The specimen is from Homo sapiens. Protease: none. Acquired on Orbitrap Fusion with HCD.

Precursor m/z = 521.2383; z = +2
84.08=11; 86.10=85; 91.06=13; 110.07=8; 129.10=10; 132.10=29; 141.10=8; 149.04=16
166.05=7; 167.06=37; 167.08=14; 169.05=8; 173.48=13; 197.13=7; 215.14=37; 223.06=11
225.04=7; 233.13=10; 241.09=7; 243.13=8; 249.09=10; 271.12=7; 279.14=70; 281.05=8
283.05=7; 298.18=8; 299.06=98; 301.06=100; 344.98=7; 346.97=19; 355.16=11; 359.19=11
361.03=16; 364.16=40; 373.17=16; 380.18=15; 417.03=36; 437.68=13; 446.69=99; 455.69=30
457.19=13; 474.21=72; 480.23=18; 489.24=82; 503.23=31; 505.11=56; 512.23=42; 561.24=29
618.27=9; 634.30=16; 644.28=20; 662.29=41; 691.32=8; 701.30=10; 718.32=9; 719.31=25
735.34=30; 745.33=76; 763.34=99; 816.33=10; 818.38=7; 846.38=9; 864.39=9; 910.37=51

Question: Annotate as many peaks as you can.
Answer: 86.10 is immonium L/I; 132.10 is y1; 215.14 is y2-CH4SO; 249.09 is int(TM[+15.9949]); 271.12 is b2-NH3; 279.14 is y2; 359.19 is b3; 373.17 is b7-H2O++; 380.18 is y3; 446.69 is b8-H2O++; 455.69 is b8++; 457.19 is b4-NH3; 474.21 is b4; 489.24 is precursor-CH4SO++; 512.23 is precursor-H2O++; 561.24 is b5; 634.30 is a6; 644.28 is b6-H2O; 662.29 is b6; 735.34 is a7; 745.33 is b7-H2O; 763.34 is b7; 846.38 is b8-CH4SO; 910.37 is b8

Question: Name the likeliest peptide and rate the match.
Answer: RMADSTTM[+15.9949]L (0.99)

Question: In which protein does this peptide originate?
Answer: Centrosomal protein of 76 kDa (CEP76, Q8TAP6), residues 178 to 186.

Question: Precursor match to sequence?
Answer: Theoretical m/z 521.2388; mass error -1.0 ppm.